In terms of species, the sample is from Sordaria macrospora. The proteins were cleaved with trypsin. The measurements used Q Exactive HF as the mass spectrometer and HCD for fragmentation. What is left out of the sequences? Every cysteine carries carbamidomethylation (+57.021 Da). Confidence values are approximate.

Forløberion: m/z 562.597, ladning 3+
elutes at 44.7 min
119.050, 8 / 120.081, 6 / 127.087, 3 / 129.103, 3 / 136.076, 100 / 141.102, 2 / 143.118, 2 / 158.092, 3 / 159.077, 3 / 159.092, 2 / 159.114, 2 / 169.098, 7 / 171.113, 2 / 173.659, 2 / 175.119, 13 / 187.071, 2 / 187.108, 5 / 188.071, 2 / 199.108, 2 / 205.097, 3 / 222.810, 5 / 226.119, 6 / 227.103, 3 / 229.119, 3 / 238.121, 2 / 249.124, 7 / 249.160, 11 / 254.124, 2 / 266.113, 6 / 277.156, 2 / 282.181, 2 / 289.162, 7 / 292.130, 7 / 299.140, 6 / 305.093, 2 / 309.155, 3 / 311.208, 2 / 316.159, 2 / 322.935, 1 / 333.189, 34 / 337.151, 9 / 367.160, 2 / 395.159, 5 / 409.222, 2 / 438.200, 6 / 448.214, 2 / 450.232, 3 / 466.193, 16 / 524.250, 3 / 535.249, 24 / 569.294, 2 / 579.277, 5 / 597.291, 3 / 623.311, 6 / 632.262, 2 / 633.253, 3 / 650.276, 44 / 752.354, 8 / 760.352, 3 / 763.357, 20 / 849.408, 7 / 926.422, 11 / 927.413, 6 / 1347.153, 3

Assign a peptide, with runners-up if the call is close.
EEGPALYYIDSDGTR [99%]

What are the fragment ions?
175.119: y1; 333.189: y3; 448.214: y4; 535.249: y5; 650.276: y6; 763.357: y7; 926.422: y8; 597.291: b6; 760.352: b7; 158.092: y1-NH3; 316.159: y3-NH3; 632.262: y6-H2O; 633.253: y6-NH3; 395.159: b4-H2O; 466.193: b5-H2O; 579.277: b6-H2O; 569.294: a6; 141.102: int PA-CO; 159.077: int GT; 169.098: int PA; 187.071: int EG; 226.119: int GPA; 229.119: int ID; 249.160: int LY-CO; 277.156: int LY; 282.181: int PAL; 136.076: immonium Y